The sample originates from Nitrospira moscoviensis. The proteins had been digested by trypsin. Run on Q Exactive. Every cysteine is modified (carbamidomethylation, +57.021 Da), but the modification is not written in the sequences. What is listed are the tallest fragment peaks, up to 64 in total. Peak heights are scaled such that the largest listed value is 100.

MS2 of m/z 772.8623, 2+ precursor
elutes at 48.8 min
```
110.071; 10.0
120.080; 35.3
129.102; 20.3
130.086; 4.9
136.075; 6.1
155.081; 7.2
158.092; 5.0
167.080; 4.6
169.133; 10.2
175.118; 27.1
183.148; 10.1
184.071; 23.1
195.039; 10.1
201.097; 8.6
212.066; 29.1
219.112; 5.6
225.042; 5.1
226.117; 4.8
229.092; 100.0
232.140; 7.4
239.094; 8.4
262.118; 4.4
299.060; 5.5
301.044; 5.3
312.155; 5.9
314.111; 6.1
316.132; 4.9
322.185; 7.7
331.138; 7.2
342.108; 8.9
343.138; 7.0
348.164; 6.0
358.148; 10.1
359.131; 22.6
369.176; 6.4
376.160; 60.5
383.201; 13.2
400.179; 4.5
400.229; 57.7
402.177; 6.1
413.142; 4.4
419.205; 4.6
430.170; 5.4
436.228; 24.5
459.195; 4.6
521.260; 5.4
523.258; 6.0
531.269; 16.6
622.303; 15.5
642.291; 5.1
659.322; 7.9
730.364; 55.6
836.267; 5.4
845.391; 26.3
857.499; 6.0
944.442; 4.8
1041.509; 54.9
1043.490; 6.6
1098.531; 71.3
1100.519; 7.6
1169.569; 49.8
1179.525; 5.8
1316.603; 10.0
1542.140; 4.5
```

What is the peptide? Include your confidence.
1. NNFAGPVDAQMPAGR 99%

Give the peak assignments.
175.118 -> y1 +R, 232.140 -> y2 +G, 400.229 -> y4 +PA, 531.269 -> y5 +M, 659.322 -> y6 +Q, 730.364 -> y7 +A, 845.391 -> y8 +D, 1041.509 -> y10 +PV, 521.260 -> y10(2+), 1098.531 -> y11 +G, 1169.569 -> y12 +A, 229.092 -> b2 +NN, 376.160 -> b3 +F, 158.092 -> y1-17, 383.201 -> y4-17, 212.066 -> b2-17, 358.148 -> b3-18, 359.131 -> b3-17, 430.170 -> b4-17, 201.097 -> a2, 348.164 -> a3, 155.081 -> GP internal, 219.112 -> FA internal, 226.117 -> AGP internal, 262.118 -> NF internal, 312.155 -> PVD internal, 369.176 -> GPVD internal, 642.291 -> PVDAQM internal, 120.080 -> Imm-F

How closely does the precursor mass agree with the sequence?
The computed m/z is 772.8674; the error is therefore -6.5 ppm.

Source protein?
Phosphodiesterase/alkaline phosphatase D (NITMOv2_0926, A0A0K2G8U6), residues 260 to 274.

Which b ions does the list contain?
b2 and b3.